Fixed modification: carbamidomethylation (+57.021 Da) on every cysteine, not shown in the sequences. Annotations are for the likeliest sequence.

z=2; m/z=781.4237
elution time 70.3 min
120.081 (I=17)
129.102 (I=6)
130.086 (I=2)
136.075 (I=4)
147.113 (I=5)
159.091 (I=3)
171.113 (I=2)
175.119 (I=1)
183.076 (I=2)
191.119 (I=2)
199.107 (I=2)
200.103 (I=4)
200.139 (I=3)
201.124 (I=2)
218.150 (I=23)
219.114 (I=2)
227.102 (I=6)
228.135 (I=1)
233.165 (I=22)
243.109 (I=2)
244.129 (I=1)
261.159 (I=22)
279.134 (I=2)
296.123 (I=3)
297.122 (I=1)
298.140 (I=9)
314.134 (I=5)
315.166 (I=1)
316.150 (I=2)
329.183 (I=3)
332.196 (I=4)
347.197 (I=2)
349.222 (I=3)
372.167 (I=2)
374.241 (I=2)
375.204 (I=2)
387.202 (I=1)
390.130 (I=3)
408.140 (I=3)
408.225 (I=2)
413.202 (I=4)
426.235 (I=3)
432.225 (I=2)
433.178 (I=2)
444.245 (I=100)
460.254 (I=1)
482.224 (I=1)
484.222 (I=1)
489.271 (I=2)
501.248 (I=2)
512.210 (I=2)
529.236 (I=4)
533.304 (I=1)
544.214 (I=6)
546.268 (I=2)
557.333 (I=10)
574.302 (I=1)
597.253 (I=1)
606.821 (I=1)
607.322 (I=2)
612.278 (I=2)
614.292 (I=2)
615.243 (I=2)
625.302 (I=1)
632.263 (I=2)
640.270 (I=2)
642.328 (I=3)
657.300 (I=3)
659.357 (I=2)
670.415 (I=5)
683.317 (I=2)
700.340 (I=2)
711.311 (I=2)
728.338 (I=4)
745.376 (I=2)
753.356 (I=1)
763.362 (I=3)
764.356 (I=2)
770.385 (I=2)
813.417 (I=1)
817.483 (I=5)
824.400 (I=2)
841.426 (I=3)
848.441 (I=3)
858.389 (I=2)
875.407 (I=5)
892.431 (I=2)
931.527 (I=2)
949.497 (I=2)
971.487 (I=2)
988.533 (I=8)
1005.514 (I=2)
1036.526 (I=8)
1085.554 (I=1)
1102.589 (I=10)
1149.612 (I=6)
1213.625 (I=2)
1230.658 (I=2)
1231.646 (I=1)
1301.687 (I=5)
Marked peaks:
147.113  y1
218.150  y2
347.197  y3
444.245  y4
557.333  y5
670.415  y6
817.483  y7
931.527  y8
988.533  y9
1102.589  y10
1230.658  y11
1301.687  y12
261.159  b2
332.196  b3
460.254  b4
574.302  b5
892.431  b8
1005.514  b9
129.102  y1-H2O
130.086  y1-NH3
200.139  y2-H2O
201.124  y2-NH3
329.183  y3-H2O
426.235  y4-H2O
1085.554  y10-NH3
1213.625  y11-NH3
606.821  y11-H2O 2+
607.322  y11-NH3 2+
614.292  b6-NH3
728.338  b7-NH3
875.407  b8-NH3
233.165  a2
191.119  FA-CO internal
199.107  PE-CO internal
200.103  AQ internal
219.114  FA internal
227.102  PE internal
243.109  QN internal
298.140  PEA internal
374.241  FLI internal
375.204  NFL internal
432.225  GNFL internal
120.081  imm F
Peptide: LFAQNGNFLIPEAK
Confidence: 99%
Lower-ranked matches: none
Calculated mass: 1560.8300 Da; Mass error: +1.8 ppm; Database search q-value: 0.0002; Taxon: Segatella baroniae

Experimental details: The sample is from Segatella baroniae B14. Recorded for this sample: strain: B14; material: cells; medium: M2-B. Proteins were cut into peptides with trypsin. Note that the data were acquired on Q Exactive HF with HCD fragmentation.